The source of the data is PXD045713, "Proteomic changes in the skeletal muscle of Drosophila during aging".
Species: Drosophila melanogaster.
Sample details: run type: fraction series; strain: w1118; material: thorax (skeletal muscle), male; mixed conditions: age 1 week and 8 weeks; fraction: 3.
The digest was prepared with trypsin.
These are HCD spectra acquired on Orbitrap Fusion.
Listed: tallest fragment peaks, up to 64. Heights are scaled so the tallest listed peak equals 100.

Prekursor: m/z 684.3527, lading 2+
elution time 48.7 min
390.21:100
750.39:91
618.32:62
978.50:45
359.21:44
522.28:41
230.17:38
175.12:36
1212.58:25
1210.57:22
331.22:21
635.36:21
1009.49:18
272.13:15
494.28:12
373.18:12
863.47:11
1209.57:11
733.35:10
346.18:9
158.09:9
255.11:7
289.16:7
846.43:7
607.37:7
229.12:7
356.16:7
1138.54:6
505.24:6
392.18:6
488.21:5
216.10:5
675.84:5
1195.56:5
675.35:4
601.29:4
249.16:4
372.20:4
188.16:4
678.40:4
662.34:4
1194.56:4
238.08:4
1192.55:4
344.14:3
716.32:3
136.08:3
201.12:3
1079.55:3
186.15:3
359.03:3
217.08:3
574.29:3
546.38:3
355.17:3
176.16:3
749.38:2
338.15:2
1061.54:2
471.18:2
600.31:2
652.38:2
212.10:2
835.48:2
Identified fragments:
175.12  y1 +R
289.16  y2 +N
390.21  y3 +T
505.24  y4 +D
618.32  y5 +L
733.35  y6 +D
846.43  y7 +I
1009.49  y8 +Y
359.21  b1 +(tmt)-E
522.28  b2 +Y
635.36  b3 +I
750.39  b4 +D
863.47  b5 +L
978.50  b6 +D
1079.55  b7 +T
158.09  y1-NH3
272.13  y2-NH3
372.20  y3-H2O
373.18  y3-NH3
488.21  y4-NH3
600.31  y5-H2O
601.29  y5-NH3
716.32  y6-NH3
1061.54  b7-H2O
331.22  a1
494.28  a2
607.37  a3
835.48  a5
675.35  parent-H2O²⁺
675.84  parent-NH3²⁺
201.12  int(ID-CO)
216.10  int(TN)
217.08  int(DT)
229.12  int(ID)
344.14  int(DLD)
392.18  int(YID)
136.08  imm. Y
230.17  tag ion
Best hit: (tmt)-EYIDLDTNR
Estimated confidence: 99%
Modifications: a TMT 6/10/11-plex tag on the N-terminus; Chemical formula: C56[13C]4H95N14[15N]O21; Calculated monoisotopic mass: 1366.6931 Da; Precursor mass error: -1.7 ppm; Precursor neutral mass: 1366.691 Da; Order not fixed by the main ion series: none